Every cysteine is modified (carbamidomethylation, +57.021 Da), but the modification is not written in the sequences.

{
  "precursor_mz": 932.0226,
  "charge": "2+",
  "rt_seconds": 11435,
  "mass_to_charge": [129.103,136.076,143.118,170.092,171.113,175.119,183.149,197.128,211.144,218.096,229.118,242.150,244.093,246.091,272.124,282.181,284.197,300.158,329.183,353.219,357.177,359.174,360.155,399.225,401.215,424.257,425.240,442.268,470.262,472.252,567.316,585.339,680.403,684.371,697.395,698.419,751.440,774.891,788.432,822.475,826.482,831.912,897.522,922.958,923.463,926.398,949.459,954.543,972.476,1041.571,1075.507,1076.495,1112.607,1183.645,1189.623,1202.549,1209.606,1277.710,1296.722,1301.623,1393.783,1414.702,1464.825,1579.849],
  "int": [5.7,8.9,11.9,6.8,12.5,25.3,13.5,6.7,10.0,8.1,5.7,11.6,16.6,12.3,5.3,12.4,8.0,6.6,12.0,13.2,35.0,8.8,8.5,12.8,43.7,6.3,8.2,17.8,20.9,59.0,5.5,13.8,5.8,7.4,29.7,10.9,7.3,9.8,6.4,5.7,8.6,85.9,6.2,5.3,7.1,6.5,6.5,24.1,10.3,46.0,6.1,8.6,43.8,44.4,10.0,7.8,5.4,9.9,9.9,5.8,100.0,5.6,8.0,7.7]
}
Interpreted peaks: 175.119 is y1; 401.215 is y3; 472.252 is y4; 585.339 is y5; 698.419 is y6; 826.482 is y7; 897.522 is y8; 954.543 is y9; 1041.571 is y10; 1112.607 is y11; 1183.645 is y12; 1296.722 is y13; 1393.783 is y14; 697.395 is y14++; 1464.825 is y15; 1579.849 is y16; 171.113 is b2; 284.197 is b3; 399.225 is b4; 470.262 is b5; 567.316 is b6; 680.403 is b7; 751.440 is b8; 822.475 is b9; 143.118 is a2; 442.268 is a5; 183.149 is int. PI-CO; 211.144 is int. PI; 229.118 is int. LD; 242.150 is int. QL; 282.181 is int. API; 300.158 is int. LDA; 353.219 is int. APIA
Hits:
1) GLLDAPIAASGAQLIAPER, high, 99%
Mods: none; Share of listed intensity explained: 65%; Backbone bonds with an ion: 16 of 18; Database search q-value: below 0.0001; Measured neutral mass: 1862.031 Da

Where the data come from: Recorded for this sample: organism: Synechococcus; treatment: cyanophage infection. Proteins were subjected to digestion with trypsin. Instrument and fragmentation method: Q Exactive, HCD.